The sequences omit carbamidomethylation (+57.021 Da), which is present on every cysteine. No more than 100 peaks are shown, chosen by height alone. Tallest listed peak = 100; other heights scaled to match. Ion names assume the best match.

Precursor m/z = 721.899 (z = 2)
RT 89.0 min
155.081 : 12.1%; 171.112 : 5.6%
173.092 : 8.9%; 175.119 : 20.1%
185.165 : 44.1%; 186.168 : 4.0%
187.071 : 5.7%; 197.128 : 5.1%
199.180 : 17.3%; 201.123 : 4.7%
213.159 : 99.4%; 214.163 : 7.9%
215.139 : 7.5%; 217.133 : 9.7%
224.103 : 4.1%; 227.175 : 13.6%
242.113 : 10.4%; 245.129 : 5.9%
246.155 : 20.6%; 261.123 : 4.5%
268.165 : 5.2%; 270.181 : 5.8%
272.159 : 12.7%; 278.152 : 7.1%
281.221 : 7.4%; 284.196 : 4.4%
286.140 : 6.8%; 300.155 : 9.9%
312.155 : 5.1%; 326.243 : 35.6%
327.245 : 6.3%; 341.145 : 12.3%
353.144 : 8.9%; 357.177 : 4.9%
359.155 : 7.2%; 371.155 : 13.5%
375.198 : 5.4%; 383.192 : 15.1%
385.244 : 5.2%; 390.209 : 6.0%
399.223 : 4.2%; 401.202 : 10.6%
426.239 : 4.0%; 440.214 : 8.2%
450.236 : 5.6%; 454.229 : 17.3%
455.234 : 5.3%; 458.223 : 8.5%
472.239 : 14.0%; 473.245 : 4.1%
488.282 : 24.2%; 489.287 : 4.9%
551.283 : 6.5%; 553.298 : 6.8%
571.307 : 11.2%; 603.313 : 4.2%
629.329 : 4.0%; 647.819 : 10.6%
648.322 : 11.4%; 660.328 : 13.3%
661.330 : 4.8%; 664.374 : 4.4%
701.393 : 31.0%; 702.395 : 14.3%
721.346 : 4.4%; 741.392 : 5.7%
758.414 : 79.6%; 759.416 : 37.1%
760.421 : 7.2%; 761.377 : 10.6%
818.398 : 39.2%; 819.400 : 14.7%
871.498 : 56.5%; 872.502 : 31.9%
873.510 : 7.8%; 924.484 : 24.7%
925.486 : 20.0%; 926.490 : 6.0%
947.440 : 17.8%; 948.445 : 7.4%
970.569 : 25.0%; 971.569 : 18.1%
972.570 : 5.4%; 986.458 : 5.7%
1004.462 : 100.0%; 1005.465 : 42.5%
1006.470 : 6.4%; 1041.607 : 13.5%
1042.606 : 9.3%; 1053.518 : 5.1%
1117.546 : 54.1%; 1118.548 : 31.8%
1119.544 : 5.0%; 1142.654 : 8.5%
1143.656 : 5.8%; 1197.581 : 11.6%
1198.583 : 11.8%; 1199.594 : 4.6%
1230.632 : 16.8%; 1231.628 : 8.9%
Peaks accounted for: y1 +R at 175.12, y2 +A at 246.16, y3 +E at 375.20, y4 +I at 488.28, y5 +D at 603.31, y6 +G at 660.33, y7 +T at 761.38, y8 +G at 818.40, y9 +E at 947.44, y10 +G at 1004.46, y11 +L at 1117.55, y12 +I at 1230.63, b2 +VL at 213.16, b3 +I at 326.24, y10-H2O at 986.46, a2 at 185.17, int. LG at 171.11, int. GE at 187.07, int. LI-CO at 199.18, int. LI at 227.18, int. ILG at 284.20, int. GDI at 286.14, int. LGE at 300.16, int. LGEG at 357.18, a2 iso1 at 186.17, b2 iso1 at 214.16, b3 iso1 at 327.25, y4 iso1 at 489.29, y6 iso1 at 661.33, y8 iso1 at 819.40, y9 iso1 at 948.45, y10 iso1 at 1005.47, y10 iso2 at 1006.47, y11 iso1 at 1118.55, y11 iso2 at 1119.54, y12 iso1 at 1231.63
Ranking:
1) VLILGEGTGDIEAR (confident, 99%)
Modified residues: none | Chemical formula: C62H107N17O22 | Cleavages seen: 12 of 13 | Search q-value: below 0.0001 | Organism: Ruegeria pomeroyi | Order not shown by the fragments: V1-L2
Likely co-fragmented peptide: FPGSEPYLTTAMK, charge 2, m/z 721.35; its peaks: b2 at 245.13, y2 at 278.15, y4 at 450.24, y5 at 551.28, y8 at 924.48, y11 at 1197.58

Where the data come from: Species in the dataset: Alteromonas macleodii and Ruegeria pomeroyi DSS-3. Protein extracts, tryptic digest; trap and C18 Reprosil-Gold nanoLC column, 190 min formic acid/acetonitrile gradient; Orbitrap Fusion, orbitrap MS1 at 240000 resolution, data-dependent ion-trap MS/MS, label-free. Conditions of this sample: strain: DSS-3; material: cells; medium: acetate. Protease for the digest: trypsin. These spectra were measured on Orbitrap Fusion.